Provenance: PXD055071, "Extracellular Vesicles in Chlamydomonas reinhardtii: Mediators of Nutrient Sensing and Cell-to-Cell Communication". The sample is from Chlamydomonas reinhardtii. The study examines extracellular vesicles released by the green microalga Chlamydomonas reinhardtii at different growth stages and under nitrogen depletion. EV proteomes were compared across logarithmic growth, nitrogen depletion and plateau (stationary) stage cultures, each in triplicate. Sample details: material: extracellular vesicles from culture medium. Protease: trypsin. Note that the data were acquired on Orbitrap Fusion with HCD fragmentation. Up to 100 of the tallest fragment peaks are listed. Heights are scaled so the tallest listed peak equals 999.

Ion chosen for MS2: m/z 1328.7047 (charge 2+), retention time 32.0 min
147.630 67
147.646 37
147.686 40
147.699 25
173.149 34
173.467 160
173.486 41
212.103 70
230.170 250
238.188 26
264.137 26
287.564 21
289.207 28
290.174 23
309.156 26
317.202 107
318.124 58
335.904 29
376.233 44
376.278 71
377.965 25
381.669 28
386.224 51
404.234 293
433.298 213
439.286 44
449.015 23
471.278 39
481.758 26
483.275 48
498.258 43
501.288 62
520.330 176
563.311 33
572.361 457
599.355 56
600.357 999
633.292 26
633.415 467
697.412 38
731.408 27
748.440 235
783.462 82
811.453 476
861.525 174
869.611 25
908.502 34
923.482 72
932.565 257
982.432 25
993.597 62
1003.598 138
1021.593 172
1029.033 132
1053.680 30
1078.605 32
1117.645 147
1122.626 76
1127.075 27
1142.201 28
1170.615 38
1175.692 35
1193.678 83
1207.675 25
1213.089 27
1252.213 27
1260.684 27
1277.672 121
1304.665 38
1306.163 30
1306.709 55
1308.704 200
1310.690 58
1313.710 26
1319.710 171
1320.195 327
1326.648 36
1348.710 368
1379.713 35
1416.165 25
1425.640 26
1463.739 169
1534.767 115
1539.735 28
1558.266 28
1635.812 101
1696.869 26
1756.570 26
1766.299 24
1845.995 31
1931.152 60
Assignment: [TMT6plex]-SSPVPNPLTADAC[Carbamidomethyl]NAALDLSGK[TMT6plex]
Estimated confidence: very strong, 99%
PTMs: a TMT 6/10/11-plex tag on the N-terminus, carbamidomethylation on C13 and a TMT 6/10/11-plex tag on K22; Elemental formula: C108[13C]8H192N28[15N]2O38S; Monoisotopic mass: 2655.3944 Da; Precursor mass error: +0.2 ppm; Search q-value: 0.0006
Peak identities:
| m/z | ion |
|---|---|
| 376.278 | y1 |
| 433.298 | y2 |
| 520.330 | y3 |
| 633.415 | y4 |
| 748.440 | y5 |
| 861.525 | y6 |
| 932.565 | y7 |
| 1003.598 | y8 |
| 1117.645 | y9 |
| 1277.672 | y10 |
| 1348.710 | y11 |
| 1463.739 | y12 |
| 1534.767 | y13 |
| 1635.812 | y14 |
| 923.482 | y16 2+ |
| 1029.033 | y18 2+ |
| 1170.615 | y21 2+ |
| 317.202 | b1 |
| 404.234 | b2 |
| 501.288 | b3 |
| 600.357 | b4 |
| 697.412 | b5 |
| 811.453 | b6 |
| 908.502 | b7 |
| 1021.593 | b8 |
| 1122.626 | b9 |
| 1193.678 | b10 |
| 1308.704 | b11 |
| 731.408 | y5-NH3 |
| 386.224 | b2-H2O |
| 483.275 | b3-H2O |
| 289.207 | a1 |
| 572.361 | a4 |
| 783.462 | a6 |
| 993.597 | a8 |
| 1319.710 | precursor-H2O 2+ |
| 1320.195 | precursor-NH3 2+ |
| 212.103 | PN internal |
| 309.156 | PNP internal |
| 498.258 | PLTAD internal |
| 230.170 | cleaved tag |